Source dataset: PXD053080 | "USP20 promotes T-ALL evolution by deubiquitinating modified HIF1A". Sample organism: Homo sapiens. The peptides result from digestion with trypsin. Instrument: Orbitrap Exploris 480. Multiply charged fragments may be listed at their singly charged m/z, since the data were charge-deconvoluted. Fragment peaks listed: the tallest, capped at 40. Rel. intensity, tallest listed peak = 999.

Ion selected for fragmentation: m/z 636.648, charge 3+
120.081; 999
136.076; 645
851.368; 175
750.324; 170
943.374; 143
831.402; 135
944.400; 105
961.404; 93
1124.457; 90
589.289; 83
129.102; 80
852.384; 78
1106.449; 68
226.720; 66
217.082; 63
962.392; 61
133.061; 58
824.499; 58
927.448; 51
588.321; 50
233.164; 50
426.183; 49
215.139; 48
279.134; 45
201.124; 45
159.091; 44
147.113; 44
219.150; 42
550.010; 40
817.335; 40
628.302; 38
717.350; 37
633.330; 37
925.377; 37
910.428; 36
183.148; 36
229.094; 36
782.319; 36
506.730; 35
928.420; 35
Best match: VFNNIGADLLTGSESENK (highly likely)
Calculated mass: 1906.9272 Da
Share of listed intensity explained: 49%
Bond coverage: 6 of 17
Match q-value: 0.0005
Species: Homo sapiens
Neutral mass: 1906.922 Da
Order not shown by the fragments: V1-N4, G6-D8, G12-N17
Ions assigned: y1 147.113, y7 750.324, y8 851.368, y8(2+) 426.183, y14(2+) 717.350, b5 588.321, b8 831.402, y1-H2O 129.102, b6-NH3 628.302, b9-NH3 927.448, a2 219.150, internal-LT 215.139, internal-SE 217.082, internal-NN 229.094, immonium F 120.081